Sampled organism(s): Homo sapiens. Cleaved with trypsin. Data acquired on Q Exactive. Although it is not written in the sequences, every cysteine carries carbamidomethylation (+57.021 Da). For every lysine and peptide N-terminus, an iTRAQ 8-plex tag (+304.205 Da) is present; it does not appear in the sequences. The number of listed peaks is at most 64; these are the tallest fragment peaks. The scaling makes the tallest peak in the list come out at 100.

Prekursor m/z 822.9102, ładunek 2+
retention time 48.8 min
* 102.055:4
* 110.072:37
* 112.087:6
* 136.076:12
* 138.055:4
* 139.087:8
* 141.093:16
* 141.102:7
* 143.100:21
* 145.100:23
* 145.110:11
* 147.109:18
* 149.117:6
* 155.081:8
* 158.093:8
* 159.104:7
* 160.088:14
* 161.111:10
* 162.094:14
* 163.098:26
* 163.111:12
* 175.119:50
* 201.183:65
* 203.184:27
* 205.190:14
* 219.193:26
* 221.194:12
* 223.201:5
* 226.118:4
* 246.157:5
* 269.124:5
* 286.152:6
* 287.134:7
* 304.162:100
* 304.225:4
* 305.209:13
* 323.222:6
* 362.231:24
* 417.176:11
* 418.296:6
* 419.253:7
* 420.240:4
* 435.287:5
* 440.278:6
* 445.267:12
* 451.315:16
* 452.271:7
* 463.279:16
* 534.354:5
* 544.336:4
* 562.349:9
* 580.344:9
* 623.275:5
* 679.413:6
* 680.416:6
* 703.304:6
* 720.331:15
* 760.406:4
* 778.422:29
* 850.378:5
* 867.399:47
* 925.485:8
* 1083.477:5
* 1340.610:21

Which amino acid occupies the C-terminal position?
Arginine (R).

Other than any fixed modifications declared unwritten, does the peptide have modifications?
The answer is no.

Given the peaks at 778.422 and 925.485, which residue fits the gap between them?
The gap amounts to 147.063; the matching residue is phenylalanine (F) at residue mass 147.068.

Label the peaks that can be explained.
E immonium (102.055); R-17 immonium (112.087); int. PG (155.081); y1-17 (158.093); y1 (175.119); y2-18 (286.152); y2-17 (287.134); y2 (304.162); whole tag (305.209); b1 (362.231); int. DFPG (417.176); a2 (435.287); b2-18 (445.267); b2 (463.279); a3 (534.354); b3-18 (544.336); b3 (562.349); y5 (623.275); y6-17 (703.304); y6 (720.331); b5-18 (760.406); b5 (778.422); y7-17 (850.378); y7 (867.399); b6 (925.485); y9 (1083.477)

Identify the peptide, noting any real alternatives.
GTVTDFPGFDER, probability 0.99

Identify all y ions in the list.
y1, y2, y5, y6, y7 and y9.

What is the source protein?
Annexin A5 (ANXA5, P08758), residues 7 to 18.

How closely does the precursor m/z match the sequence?
The deviation from the calculated m/z of 822.9122 is -2.4 ppm.